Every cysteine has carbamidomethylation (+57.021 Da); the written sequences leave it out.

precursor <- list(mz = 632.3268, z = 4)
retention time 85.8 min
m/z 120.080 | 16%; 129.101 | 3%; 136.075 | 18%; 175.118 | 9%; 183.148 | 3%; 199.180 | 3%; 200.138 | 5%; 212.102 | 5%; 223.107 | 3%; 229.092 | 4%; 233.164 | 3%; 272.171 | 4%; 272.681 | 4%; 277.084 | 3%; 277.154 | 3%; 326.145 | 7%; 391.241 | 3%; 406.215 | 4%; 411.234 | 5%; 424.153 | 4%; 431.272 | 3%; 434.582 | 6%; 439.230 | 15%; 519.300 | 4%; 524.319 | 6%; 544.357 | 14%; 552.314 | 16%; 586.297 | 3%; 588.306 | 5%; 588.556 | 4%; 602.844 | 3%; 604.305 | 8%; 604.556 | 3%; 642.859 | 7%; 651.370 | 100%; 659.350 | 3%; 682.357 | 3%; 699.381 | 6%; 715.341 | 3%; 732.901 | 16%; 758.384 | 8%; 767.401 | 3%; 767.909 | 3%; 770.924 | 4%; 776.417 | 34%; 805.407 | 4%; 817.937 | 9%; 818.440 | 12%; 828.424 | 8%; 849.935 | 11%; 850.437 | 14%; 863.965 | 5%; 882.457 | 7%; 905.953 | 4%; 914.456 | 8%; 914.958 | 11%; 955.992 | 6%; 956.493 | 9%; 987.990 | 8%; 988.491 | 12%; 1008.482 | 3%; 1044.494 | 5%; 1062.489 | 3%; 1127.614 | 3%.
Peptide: LPNNIFEM[Oxidation]SYPLREFDLQKR
Confidence: confident
Other candidates: nothing close
Formula: C114H176N30O33S
Error: +1.7 ppm
Explained intensity: 83%
Backbone bonds with an ion: 11 of 19
Precursor neutral mass: 2525.278 Da
Peaks accounted for: y1 175.118 | y3 431.272 | y4 544.357 | y4^2 272.681 | y9^2 602.844 | y10^2 651.370 | y10^3 434.582 | y11^2 732.901 | y12^2 776.417 | y13^2 849.935 | y14^2 914.456 | y15^2 987.990 | b4 439.230 | b5 552.314 | b6 699.381 | b7 828.424 | b9 1062.489 | y10-NH3^2 642.859 | y12-NH3^2 767.909 | y13-CH4SO^2 817.937 | y14-CH4SO^2 882.457 | y15-CH4SO^2 955.992 | b6-NH3 682.357 | a2 183.148 | a4 411.234 | a5 524.319 | internal PN 212.102 | internal NN 229.092 | internal EM[Oxidation] 277.084 | internal PNN 326.145 | internal FEM[Oxidation] 424.153 | internal PNNIF 586.297 | internal PNNIFE 715.341 | internal PLREFD 758.384 | imm(F) 120.080 | imm(Y) 136.075 | y13-CH4SO^2 M+1 818.440 | y13^2 M+1 850.437 | y14^2 M+1 914.958 | y15-CH4SO^2 M+1 956.493 | y15^2 M+1 988.491

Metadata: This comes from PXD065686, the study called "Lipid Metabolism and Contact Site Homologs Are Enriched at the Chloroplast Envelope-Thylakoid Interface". Origin (species): Lathyrus oleraceus. The digest was prepared with trypsin. Source instrument: Orbitrap Eclipse.